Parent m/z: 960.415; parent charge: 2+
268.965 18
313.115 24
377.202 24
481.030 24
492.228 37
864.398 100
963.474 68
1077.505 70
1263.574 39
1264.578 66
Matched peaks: y8 at 864.398; y10 at 1077.505; y9 at 963.474; y11 at 1263.574; y4 at 492.228; b4-H2O at 313.115; y3 at 377.202
Suggested sequence: ADGSYYWNVGSEVDTEK
Confidence: high, 90%
Modifications: none | Formula: C84H118N20O32 | Monoisotopic mass: 1918.8221 Da | Intensity explained: 77% | From protein: Tol-Pal system protein TolR (tolR, P50599) | Residues: 68-84 | Species: Pseudomonas aeruginosa | Residues the ladder does not order: A1-Y6, G10-V13, T15-K17

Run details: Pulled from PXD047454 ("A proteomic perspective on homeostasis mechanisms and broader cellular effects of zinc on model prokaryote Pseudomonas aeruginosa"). Sample from Pseudomonas aeruginosa PAO1. Experimental condition: material: cells; medium: M9 minimal medium; time: 16 h (mid-log phase). Peptides were produced with trypsin as the protease. The instrument in this experiment was Q Exactive.